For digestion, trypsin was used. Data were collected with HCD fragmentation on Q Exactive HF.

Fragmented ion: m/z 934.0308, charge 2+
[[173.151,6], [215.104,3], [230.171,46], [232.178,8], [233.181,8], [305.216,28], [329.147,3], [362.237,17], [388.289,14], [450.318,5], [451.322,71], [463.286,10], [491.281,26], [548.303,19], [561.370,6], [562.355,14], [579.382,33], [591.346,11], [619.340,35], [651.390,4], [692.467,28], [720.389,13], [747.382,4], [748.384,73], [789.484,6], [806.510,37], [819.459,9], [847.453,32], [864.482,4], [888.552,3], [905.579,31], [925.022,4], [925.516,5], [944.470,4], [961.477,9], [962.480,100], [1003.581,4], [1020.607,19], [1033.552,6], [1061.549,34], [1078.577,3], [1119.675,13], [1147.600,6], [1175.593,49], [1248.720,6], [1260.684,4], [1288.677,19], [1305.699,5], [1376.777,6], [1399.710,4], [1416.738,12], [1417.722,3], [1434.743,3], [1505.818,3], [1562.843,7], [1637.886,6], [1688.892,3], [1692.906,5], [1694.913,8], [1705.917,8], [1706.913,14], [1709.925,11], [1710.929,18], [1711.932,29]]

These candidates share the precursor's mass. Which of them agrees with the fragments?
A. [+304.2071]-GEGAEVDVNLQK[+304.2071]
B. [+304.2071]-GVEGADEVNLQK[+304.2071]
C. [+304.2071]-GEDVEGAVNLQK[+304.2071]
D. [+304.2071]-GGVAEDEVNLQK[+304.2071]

Option A. In terms of matched b and y ions, the counts are 21 for A, 12 for B, 14 for C and 12 for D.

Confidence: almost certain
Fragment annotation:
962.48: b7
748.38: b5
451.32: y1
1175.59: b9
806.51: y4
619.34: b4
1061.55: b8
579.38: y2
847.45: b6
905.58: y5
692.47: y3
305.22: cleaved tag
491.28: b2
1020.61: y6
548.30: b3
1288.68: b10
362.24: b1
562.36: y2-NH3
720.39: a5
1119.68: y7
1416.74: b11
591.35: a4
463.29: a2
819.46: a6
1147.60: a9
1248.72: y8
561.37: y2-H2O
1376.78: y10
789.48: y4-NH3
1033.55: a8
925.52: p-NH3++
944.47: b7-H2O
1003.58: y6-NH3
1260.68: a10
925.02: p-H2O++
1399.71: b11-NH3
329.15: internal DVN
888.55: y5-NH3
1505.82: y11
215.10: internal VD